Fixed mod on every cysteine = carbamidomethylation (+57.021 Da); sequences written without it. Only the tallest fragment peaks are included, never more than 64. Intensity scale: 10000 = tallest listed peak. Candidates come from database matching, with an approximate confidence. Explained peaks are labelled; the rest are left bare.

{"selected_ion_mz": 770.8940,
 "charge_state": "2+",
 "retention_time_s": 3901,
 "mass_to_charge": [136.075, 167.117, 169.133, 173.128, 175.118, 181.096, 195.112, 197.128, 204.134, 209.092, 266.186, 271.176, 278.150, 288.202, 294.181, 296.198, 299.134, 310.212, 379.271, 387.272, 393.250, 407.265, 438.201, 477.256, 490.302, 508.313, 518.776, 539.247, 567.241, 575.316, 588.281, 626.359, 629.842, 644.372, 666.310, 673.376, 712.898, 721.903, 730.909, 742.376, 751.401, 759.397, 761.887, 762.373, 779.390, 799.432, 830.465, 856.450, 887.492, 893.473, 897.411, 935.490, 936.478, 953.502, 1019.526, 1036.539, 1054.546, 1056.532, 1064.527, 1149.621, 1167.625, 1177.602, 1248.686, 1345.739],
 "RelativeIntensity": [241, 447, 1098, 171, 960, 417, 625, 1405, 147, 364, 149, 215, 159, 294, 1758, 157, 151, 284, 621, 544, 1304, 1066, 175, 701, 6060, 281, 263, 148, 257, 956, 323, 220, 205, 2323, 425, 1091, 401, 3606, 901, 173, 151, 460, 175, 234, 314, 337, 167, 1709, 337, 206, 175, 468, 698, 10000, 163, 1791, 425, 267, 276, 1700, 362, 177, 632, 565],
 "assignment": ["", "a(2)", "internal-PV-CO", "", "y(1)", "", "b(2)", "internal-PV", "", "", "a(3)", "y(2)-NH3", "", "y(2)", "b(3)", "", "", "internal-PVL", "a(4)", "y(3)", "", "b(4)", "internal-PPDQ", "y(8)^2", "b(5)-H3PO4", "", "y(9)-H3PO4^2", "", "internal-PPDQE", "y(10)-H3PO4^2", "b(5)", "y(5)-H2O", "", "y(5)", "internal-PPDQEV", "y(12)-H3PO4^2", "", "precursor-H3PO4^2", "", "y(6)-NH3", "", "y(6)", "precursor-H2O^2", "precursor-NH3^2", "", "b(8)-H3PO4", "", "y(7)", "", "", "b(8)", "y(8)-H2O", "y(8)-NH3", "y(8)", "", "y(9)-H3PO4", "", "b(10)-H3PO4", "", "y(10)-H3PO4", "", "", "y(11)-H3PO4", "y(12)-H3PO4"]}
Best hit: PPVLT(+79.97)PPDQEVIR
Certainty: 0.99
PTMs: phosphorylation on T5
Formula: C66H110N17O23P
Monoisotopic mass: 1539.7698 Da
Mass error: +2.4 ppm
Matched intensity: 86%
Species: Mus musculus
Observed mass: 1539.773 Da

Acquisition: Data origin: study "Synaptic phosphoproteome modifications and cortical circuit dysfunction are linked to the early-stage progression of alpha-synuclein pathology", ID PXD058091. Source species: Mus musculus. Conditions of this sample: strain: C57; material: sensorimotor cortex homogenate; treatment: alpha-synuclein preformed fibrils; time: 3 months post-injection; extract: phosphopeptide enrichment (PolyMAC). Digestion protease: trypsin. Acquisition: HCD on Orbitrap Fusion Lumos.